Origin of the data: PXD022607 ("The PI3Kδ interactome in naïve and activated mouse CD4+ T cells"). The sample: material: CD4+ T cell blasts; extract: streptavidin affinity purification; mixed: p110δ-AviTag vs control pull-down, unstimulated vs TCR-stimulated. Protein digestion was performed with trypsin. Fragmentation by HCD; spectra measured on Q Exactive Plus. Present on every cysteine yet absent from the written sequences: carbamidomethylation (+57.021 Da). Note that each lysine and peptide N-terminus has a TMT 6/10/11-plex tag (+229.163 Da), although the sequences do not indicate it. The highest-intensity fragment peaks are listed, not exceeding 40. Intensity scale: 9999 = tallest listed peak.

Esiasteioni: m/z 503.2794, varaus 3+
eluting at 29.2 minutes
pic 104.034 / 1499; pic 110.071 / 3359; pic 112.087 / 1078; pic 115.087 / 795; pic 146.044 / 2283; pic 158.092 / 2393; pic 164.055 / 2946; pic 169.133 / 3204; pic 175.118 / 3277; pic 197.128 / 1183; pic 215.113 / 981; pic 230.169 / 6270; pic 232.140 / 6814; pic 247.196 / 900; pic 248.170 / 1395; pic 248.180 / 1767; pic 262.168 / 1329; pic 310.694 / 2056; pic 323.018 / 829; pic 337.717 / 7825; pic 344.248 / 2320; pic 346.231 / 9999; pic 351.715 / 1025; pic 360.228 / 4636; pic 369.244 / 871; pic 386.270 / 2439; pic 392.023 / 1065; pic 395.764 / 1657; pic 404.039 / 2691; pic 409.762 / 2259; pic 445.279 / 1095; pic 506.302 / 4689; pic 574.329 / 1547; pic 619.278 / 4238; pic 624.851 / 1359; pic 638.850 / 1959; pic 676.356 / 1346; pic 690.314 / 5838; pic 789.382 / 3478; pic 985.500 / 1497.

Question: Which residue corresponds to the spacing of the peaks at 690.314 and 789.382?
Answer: The residue matching the gap of 99.068 is valine (V), residue mass 99.068.

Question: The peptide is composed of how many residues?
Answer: Its length is 13 residues.

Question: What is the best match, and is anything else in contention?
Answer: RHPVVAGGSGEGR
Estimated confidence: very high
Other candidates: nothing close

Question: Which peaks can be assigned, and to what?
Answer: 110.071 [Imm-H], 112.087 [Imm-R-NH3], 158.092 [y1-NH3], 169.133 [int. PV-CO], 175.118 [y1], 197.128 [int. PV], 215.113 [y2-NH3], 230.169 [cleaved tag], 232.140 [y2], 262.168 [b2++], 310.694 [b3++], 351.715 [b4-NH3++], 360.228 [b4++], 386.270 [b1], 409.762 [b5++], 445.279 [b6++], 506.302 [b2-NH3], 574.329 [b10++], 619.278 [y7], 638.850 [b11++], 690.314 [y8], 789.382 [y9], 985.500 [y11]

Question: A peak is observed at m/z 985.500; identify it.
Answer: The peak at m/z 985.500 is the ion y11, which here means the last 11 residues (PVVAGGSGEGR), charge 1+.

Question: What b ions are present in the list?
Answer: b1, b2, b3, b4, b5, b6, b10 and b11.

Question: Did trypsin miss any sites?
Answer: 1 skipped, after R1.